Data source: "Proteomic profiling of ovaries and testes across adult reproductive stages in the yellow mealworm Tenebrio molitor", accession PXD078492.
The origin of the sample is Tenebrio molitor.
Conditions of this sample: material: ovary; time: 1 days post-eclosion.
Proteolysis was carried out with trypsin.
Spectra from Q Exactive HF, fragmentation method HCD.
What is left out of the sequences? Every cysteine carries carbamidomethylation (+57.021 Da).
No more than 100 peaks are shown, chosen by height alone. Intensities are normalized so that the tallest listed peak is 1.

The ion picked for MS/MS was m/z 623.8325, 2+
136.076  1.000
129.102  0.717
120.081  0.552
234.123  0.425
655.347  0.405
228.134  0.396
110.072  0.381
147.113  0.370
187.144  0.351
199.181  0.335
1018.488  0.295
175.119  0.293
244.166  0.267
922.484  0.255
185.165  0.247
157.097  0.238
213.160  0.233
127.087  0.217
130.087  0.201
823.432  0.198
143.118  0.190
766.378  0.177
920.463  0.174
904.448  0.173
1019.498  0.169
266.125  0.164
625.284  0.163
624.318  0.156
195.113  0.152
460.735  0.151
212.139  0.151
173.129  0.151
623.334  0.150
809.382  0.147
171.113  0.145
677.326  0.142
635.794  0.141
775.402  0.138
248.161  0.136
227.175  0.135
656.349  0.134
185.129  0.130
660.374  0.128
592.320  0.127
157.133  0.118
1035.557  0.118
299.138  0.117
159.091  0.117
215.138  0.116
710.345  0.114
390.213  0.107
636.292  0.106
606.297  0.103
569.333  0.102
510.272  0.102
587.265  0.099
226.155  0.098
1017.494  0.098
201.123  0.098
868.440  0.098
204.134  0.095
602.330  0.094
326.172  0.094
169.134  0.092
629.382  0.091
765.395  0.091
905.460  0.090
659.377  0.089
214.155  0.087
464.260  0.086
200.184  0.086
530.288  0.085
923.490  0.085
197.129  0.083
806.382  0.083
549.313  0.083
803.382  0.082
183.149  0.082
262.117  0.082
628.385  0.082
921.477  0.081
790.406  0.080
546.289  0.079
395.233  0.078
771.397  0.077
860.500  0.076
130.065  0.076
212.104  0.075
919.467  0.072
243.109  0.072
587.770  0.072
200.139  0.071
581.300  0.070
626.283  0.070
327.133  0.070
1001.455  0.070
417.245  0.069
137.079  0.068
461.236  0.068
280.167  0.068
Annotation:
- 147.113: y1 +K
- 248.161: y2 +T
- 395.233: y3 +F
- 655.347: y5 +PY
- 920.463: y7 +HQ
- 460.735: y7 2+
- 510.272: y8 2+ +V
- 157.097: b1 +(+43.01)-I
- 228.134: b2 +A
- 464.260: b4 +VH
- 592.320: b5 +Q
- 130.087: y1-NH3
- 765.395: y6-H2O
- 766.378: y6-NH3
- 129.102: a1
- 200.139: a2
- 110.072: immonium H
- 120.081: immonium F
- 136.076: immonium Y
- 137.079: immonium Y iso1
- 461.236: y7 2+ iso1
- 656.349: y5 iso1
Best match: (+43.01)-IAVHQPYFTK
Certainty: fairly high
Formula: C59H87N15O15
Calculated mass: 1245.6506 Da
Precursor mass error: -0.1 ppm
Protein match: 1-Cys peroxiredoxin (GEV33_013510, A0A8J6H714)
Species: Tenebrio molitor
Precursor neutral mass: 1245.650 Da
Order not fixed by the main ion series: P6-Y7